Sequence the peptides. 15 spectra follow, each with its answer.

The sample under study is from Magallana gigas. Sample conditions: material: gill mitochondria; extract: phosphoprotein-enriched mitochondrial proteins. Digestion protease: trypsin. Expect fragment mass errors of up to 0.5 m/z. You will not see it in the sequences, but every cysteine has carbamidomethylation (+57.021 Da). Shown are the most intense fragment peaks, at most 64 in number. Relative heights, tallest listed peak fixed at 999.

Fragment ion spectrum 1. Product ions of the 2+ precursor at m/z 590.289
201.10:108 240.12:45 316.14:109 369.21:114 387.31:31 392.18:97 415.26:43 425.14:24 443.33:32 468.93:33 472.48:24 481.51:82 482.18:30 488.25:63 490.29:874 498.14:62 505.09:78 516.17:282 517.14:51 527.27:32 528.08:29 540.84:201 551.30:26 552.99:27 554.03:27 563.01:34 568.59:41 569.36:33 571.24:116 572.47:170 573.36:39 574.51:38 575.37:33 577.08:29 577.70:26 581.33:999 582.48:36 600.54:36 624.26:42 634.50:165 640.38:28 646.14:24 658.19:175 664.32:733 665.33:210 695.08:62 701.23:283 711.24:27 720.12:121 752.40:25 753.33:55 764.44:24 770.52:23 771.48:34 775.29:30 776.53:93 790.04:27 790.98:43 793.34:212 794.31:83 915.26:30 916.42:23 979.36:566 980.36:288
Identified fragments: 581.33 [prec-H2O++]; 490.29 [y8++]; 664.32 [y6]; 979.36 [y8]; 980.36 [y8 iso1]; 516.17 [b4]; 793.34 [y7]; 665.33 [y6 iso1]; 540.84 [y9++]; 369.21 [b3-H2O]; 201.10 [b2]; 794.31 [y7 iso1]; 488.25 [a4]; 498.14 [b4-H2O]; 517.14 [b4 iso1]; 387.31 [b3]; 775.29 [y7-H2O]
Best match: VTWEPTMTSK
Confidence: highly likely, 90%
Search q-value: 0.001
Residues the ladder does not order: P5-K10

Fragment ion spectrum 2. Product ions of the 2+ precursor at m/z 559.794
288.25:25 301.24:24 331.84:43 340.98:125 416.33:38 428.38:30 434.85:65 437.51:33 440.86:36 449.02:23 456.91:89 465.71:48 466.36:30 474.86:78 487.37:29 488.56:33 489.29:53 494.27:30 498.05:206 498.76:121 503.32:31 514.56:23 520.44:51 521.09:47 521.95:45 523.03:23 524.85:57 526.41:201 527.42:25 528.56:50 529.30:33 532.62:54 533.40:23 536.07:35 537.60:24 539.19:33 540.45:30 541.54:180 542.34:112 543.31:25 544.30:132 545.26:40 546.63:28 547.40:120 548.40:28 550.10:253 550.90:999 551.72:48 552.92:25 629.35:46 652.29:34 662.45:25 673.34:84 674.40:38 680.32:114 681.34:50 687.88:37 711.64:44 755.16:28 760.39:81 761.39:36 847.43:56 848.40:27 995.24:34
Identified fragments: 550.90 [prec-H2O++]; 544.30 [y5]; 340.98 [b4-H2O]; 673.34 [y6]; 760.39 [y7]; 847.43 [y8]; 545.26 [y5 iso1]; 416.33 [y3]; 674.40 [y6 iso1]; 761.39 [y7 iso1]; 487.37 [y4]; 848.40 [y8 iso1]; 288.25 [y2]
Best match: LGTSSEGAQLR
Confidence: almost certain, 99%
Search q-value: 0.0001
Residues the ladder does not order: L1-T3, L10-R11

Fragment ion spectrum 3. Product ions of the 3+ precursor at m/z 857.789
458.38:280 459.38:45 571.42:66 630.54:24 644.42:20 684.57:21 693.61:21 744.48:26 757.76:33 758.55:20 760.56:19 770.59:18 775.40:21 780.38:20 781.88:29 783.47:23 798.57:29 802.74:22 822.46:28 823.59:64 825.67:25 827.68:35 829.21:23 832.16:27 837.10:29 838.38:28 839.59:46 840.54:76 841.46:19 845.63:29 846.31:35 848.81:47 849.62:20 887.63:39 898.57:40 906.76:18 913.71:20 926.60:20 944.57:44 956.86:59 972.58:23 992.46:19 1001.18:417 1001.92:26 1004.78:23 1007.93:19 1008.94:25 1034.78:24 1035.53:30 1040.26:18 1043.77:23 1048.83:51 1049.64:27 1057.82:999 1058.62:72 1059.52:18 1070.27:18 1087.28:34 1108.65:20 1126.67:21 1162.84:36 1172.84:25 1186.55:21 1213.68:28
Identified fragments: 1057.82 [b19++ or y10]; 1001.18 [b18++]; 458.38 [y4]; 571.42 [y5]; 823.59 [b14++]; 459.38 [y4 iso1]; 898.57 [b8]; 887.63 [b16++]; 798.57 [y7]; 684.57 [y6]; 926.60 [y9]
Best match: DVEVLEGRPQYVEMAGNLIPITK
Confidence: highly likely, 90%
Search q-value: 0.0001
Residues the ladder does not order: D1-R8, P9-M14, A15-G16, P20-K23

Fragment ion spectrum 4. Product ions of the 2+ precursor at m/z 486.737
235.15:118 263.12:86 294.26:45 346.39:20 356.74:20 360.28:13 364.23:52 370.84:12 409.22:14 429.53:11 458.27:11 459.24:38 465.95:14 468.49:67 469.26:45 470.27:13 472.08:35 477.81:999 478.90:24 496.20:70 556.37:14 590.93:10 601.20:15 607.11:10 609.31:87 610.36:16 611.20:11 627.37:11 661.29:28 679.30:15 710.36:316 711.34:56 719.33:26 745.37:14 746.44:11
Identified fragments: 477.81 [prec-H2O++]; 710.36 [y6]; 235.15 [a2]; 609.31 [y5]; 263.12 [b2]; 496.20 [y4]; 711.34 [y6 iso1]; 364.23 [b3]; 294.26 [y2]; 459.24 [b4-H2O]; 661.29 [b6-H2O]; 610.36 [y5 iso1]
Best match: DFTLSDFK
Confidence: almost certain, 99%
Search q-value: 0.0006
Residues the ladder does not order: D1-F2, S5-D6, F7-K8

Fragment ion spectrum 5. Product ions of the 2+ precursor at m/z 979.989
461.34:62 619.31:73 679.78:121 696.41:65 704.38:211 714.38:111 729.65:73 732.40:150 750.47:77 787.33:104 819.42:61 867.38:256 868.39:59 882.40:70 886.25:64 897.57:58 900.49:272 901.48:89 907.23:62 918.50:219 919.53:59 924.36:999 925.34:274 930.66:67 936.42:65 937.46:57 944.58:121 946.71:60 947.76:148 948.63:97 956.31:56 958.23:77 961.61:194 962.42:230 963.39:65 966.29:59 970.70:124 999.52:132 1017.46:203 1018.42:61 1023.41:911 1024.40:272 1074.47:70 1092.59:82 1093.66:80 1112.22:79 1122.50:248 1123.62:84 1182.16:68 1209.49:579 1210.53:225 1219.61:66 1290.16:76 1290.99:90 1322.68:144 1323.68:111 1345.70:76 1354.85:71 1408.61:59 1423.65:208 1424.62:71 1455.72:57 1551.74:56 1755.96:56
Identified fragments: 924.36 [y9]; 1023.41 [y10]; 1209.49 [y12]; 925.34 [y9 iso1]; 1024.40 [y10 iso1]; 867.38 [y8]; 1122.50 [y11]; 1210.53 [y12 iso1]; 918.50 [b9-H2O]; 704.38 [y7]; 1423.65 [y14]; 1017.46 [b10-H2O]; 732.40 [b7-H2O]; 1322.68 [y13]; 970.70 [prec-H2O++]; 1323.68 [y13 iso1]; 1123.62 [y11 iso1]; 1092.59 [b11]; 750.47 [b7]; 619.31 [b6-H2O]; 1424.62 [y14 iso1]; 1074.47 [b11-H2O]; 936.42 [b9]; 461.34 [y5]; 1018.42 [b10-H2O iso1]; 819.42 [b8-H2O]; 919.53 [b9-H2O iso1]; 868.39 [y8 iso1]; 1551.74 [b15-H2O]; 1755.96 [b17]
Best match: LGTTYTLSVVGYNEAGEGK
Confidence: almost certain, 99%
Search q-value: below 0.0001
Residues the ladder does not order: L1-Y5, N13-E14, A15-E17, G18-K19

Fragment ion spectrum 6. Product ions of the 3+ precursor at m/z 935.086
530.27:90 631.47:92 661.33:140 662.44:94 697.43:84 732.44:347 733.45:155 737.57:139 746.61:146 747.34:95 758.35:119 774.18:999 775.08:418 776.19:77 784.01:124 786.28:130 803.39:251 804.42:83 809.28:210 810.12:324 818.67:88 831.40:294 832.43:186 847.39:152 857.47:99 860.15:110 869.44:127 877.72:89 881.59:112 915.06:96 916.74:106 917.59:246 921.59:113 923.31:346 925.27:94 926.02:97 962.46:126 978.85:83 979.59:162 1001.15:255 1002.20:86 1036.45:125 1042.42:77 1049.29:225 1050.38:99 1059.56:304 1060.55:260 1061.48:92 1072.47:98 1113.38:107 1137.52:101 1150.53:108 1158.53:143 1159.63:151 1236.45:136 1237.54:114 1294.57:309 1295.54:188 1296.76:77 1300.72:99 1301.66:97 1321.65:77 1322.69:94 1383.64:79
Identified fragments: 1294.57 [y14]; 1001.15 [y20++]; 803.39 [b7]; 1295.54 [y14 iso1]; 847.39 [y9]; 661.33 [y7]; 786.28 [b7-NH3]; 962.46 [y10]; 784.01 [b14++]; 921.59 [b17++]; 1150.53 [y12]; 1300.72 [b25++]; 697.43 [y15++]; 804.42 [b7 iso1]; 978.85 [b18++]
Best match: QRGDNTMPFFESVGSTSDGEGEGTLGK
Confidence: highly likely, 90%
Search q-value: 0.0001
Residues the ladder does not order: Q1-M7, P8-S12, T16-S17, G19-E20, G21-L25, G26-K27

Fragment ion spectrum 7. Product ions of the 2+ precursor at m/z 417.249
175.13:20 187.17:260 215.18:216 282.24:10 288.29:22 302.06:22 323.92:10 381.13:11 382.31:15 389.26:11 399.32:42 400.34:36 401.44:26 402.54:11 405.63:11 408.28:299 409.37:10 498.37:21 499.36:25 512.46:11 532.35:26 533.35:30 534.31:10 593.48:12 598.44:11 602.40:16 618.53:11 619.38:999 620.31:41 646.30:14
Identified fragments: 619.38 [y5]; 408.28 [prec-H2O++]; 187.17 [a2]; 215.18 [b2]; 620.31 [y5 iso1]; 532.35 [y4]; 288.29 [y2]; 302.06 [b3]
Best match: TISMLLR
Confidence: almost certain, 99%
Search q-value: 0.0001
Residues the ladder does not order: T1-I2, M4-L5, L6-R7

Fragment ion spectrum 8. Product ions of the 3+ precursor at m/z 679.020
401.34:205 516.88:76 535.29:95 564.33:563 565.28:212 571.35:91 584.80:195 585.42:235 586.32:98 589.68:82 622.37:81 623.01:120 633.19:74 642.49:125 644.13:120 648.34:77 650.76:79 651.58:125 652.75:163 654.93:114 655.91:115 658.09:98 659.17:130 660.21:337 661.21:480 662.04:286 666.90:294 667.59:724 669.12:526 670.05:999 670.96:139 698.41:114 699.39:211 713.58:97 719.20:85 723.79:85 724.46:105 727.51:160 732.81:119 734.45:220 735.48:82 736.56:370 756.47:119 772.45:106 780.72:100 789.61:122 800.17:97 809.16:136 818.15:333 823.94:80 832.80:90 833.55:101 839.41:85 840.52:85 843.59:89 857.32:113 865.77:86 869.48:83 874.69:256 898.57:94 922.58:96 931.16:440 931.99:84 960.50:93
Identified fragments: 564.33 [y4]; 669.12 [y13++]; 931.16 [b19++]; 736.56 [b16++]; 818.15 [b17++]; 874.69 [b18++]; 734.45 [y6]; 565.28 [y4 iso1]; 699.39 [b7]; 401.34 [y3]; 651.58 [b14++]; 789.61 [y15++]; 732.81 [y14++]; 756.47 [b8]; 857.32 [b9]; 571.35 [b6]; 839.41 [b9-H2O]; 735.48 [y6 iso1]; 823.94 [y16-H2O++]
Best match: EGLASLQGTGADSNGLYLIR
Confidence: highly likely, 90%
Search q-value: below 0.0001
Residues the ladder does not order: E1-S5, G10-N14, G15-L16

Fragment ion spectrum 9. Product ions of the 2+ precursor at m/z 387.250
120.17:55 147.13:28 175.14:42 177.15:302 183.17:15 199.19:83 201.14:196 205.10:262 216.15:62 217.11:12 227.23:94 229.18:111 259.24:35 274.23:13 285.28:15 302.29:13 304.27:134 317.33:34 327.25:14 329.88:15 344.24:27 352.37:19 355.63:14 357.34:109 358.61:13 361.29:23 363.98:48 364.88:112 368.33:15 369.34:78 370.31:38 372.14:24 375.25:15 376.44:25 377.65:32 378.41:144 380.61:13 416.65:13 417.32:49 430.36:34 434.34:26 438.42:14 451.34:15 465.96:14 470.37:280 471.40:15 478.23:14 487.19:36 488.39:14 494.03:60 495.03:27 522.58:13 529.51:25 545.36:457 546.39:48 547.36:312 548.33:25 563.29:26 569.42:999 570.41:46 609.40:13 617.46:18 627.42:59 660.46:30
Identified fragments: 569.42 [y5]; 177.15 [a2]; 470.37 [y4]; 205.10 [b2]; 378.41 [prec-H2O++]; 304.27 [b3]; 357.34 [y3]; 627.42 [b6]; 120.17 [immonium F]; 417.32 [b4]; 570.41 [y5 iso1]; 147.13 [y1]; 471.40 [y4 iso1]
Best match: GFVLPIK
Confidence: highly likely, 95%
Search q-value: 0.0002
Residues the ladder does not order: G1-F2, P5-I6

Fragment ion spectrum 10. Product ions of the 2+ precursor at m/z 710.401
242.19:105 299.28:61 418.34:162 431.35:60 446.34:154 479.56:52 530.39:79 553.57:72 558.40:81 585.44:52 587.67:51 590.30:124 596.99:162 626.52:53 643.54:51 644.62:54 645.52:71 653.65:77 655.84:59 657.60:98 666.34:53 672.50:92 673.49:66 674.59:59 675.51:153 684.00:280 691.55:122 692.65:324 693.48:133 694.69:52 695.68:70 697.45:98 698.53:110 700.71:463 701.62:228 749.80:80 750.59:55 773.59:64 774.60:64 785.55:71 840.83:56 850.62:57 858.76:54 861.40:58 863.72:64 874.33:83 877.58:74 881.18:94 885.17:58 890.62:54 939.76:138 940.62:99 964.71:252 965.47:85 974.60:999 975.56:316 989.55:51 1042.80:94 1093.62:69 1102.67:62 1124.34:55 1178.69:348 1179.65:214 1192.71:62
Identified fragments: 974.60 [y9]; 1178.69 [y11]; 975.56 [y9 iso1]; 1179.65 [y11 iso1]; 418.34 [a4]; 446.34 [b4]; 590.30 [y11++]; 242.19 [b2]; 697.45 [y7-NH3]; 530.39 [y5]; 877.58 [y8]; 1102.67 [b10]; 299.28 [b3]; 431.35 [y4]; 890.62 [b8]; 626.52 [y6-NH3]; 643.54 [y6]; 989.55 [b9]
Best match: LQGFPYAIVIGNK
Confidence: almost certain, 99%
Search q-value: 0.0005
Source protein: Probable proline--tRNA ligase, mitochondrial (CGI_10019275, K1RN82)
Residues the ladder does not order: L1-Q2, Y6-A7, G11-K13

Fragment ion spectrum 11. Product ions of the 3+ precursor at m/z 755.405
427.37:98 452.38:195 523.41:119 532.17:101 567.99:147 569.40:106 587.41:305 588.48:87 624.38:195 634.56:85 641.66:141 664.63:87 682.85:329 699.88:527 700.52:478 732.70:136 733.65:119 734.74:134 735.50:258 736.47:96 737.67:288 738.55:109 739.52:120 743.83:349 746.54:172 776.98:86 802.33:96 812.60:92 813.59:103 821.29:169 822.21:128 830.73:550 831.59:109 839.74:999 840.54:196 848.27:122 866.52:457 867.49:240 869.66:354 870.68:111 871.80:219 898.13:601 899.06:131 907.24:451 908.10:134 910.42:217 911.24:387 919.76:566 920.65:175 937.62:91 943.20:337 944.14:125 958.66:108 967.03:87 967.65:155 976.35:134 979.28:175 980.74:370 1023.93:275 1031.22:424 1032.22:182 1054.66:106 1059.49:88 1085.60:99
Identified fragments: 839.74 [y16++]; 898.13 [b17-H2O++]; 919.76 [y17++]; 699.88 [b13++]; 866.52 [y8]; 907.24 [b17++]; 1031.22 [b19++]; 980.74 [b18++]; 587.41 [b5]; 867.49 [y8 iso1]; 871.80 [b16++]; 452.38 [y4]; 624.38 [y6]; 821.29 [b15++]; 976.35 [y18++]; 523.41 [y5]; 569.40 [b5-H2O]; 427.37 [b4]; 937.62 [b9]; 664.63 [y12++]; 588.48 [b5 iso1]
Best match: VTLLCPGPVFSNLLETAFTGK
Confidence: almost certain, 99%
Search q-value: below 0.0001
Residues the ladder does not order: V1-L3, P6-V9, F10-L13, L14-E15, G20-K21

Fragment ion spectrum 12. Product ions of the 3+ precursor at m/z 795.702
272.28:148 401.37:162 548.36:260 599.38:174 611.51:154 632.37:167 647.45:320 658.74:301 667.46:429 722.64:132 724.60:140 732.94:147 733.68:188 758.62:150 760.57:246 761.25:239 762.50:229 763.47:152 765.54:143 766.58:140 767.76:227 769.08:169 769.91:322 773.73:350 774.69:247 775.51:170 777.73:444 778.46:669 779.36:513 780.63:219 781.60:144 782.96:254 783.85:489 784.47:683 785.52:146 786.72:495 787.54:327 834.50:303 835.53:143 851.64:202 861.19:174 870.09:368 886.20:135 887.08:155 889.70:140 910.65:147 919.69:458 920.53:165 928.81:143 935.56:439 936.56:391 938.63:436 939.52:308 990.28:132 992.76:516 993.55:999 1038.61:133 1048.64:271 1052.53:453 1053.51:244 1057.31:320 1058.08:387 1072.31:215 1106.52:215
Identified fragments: 919.69 [b17++]; 1052.53 [y9]; 938.63 [y8]; 667.46 [b12++]; 870.09 [b16++]; 647.45 [y5]; 939.52 [y8 iso1]; 1048.64 [b19-H2O++]; 548.36 [y4]; 1053.51 [y9 iso1]; 1106.52 [b10]; 851.64 [y7]; 599.38 [b5-NH3]; 861.19 [b16-H2O++]; 401.37 [y3]; 272.28 [y2]; 910.65 [b17-H2O++]; 724.60 [b13++]
Best match: EPQNM(ox)YGGVNNINSGFVFEPR
Confidence: almost certain, 99%
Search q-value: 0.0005
Residues the ladder does not order: E1-N10, N11-I12, G15-F16, P20-R21

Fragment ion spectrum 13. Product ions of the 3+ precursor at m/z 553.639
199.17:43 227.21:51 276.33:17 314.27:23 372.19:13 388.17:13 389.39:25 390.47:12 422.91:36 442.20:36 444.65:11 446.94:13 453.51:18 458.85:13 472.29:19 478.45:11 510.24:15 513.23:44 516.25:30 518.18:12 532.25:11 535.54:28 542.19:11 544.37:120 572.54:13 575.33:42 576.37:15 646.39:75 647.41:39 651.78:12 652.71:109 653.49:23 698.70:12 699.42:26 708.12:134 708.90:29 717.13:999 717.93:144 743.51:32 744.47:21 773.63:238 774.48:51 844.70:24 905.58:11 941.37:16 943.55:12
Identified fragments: 717.13 [y12++]; 773.63 [y13++]; 708.12 [y12-H2O++]; 652.71 [y11++]; 646.39 [y5]; 227.21 [b2]; 199.17 [a2]; 575.33 [a5]; 647.41 [y5 iso1]; 422.91 [y7++]; 743.51 [y6]; 516.25 [b4]; 943.55 [y8]
Best match: ILECSLVTPEELKK
Confidence: almost certain, 99%
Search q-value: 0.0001
Residues the ladder does not order: S5-L6, E10-K14

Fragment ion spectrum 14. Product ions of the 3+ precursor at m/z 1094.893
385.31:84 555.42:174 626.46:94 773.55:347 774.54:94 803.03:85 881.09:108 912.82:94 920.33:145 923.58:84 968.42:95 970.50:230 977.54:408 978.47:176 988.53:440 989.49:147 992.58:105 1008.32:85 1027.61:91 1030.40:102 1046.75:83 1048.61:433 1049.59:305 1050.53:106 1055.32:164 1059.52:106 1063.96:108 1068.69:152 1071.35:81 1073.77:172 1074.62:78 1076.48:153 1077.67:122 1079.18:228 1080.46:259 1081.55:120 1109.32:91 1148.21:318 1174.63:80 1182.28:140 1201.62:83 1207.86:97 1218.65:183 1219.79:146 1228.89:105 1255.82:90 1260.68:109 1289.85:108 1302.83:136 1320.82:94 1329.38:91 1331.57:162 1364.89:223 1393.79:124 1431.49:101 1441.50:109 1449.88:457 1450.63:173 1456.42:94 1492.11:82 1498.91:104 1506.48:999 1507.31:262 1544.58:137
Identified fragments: 1506.48 [b28++]; 1449.88 [b27++]; 988.53 [b9]; 1048.61 [y10]; 977.54 [y9]; 773.55 [y7]; 1148.21 [y21++]; 1049.59 [y10 iso1]; 970.50 [b9-H2O]; 1364.89 [b25++]; 1218.65 [y12]; 978.47 [y9 iso1]; 555.42 [y5]; 1055.32 [y19++]; 989.49 [b9 iso1]; 1219.79 [y12 iso1]; 1182.28 [b22++]; 1302.83 [y24++]; 968.42 [b17++]; 626.46 [y6]; 774.54 [y7 iso1]; 1456.42 [y27++]; 1329.38 [b24++]; 1255.82 [b23++]; 385.31 [y3]; 1174.63 [b11]
Best match: EELYSGPLVSVQEIYNNEGIAGFFAGLIPR
Confidence: almost certain, 99%
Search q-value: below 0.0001
Source protein: Mitochondrial carrier-like protein 2 (CGI_10005407, K1RP69)
Residues the ladder does not order: E1-L3, Y4-G6, P7-V9, S10-V11, Q12-N17, G19-I20, G26-L27, P29-R30

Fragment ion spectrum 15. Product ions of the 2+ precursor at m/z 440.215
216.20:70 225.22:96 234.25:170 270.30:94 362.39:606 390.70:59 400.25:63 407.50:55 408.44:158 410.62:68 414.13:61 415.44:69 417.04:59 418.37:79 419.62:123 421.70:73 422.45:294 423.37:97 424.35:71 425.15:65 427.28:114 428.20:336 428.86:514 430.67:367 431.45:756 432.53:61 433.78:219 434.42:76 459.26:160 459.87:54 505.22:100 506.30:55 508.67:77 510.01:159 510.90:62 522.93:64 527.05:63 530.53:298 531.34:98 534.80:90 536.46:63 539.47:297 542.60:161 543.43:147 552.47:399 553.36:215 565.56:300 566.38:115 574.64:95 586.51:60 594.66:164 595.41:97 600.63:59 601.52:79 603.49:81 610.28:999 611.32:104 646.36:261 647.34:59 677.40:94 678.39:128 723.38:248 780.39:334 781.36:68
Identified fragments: 610.28 [y6]; 431.45 [prec-H2O++]; 362.39 [y7++]; 780.39 [y8]; 646.36 [b7]; 723.38 [y7]; 234.25 [y2]; 611.32 [y6 iso1]; 270.30 [b3]; 216.20 [y2-H2O]; 781.36 [y8 iso1]; 647.34 [b7 iso1]; 390.70 [y8++]
Best match: VGLGGM(ox)DSK
Confidence: almost certain, 99%
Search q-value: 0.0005
Residues the ladder does not order: G4-D7, S8-K9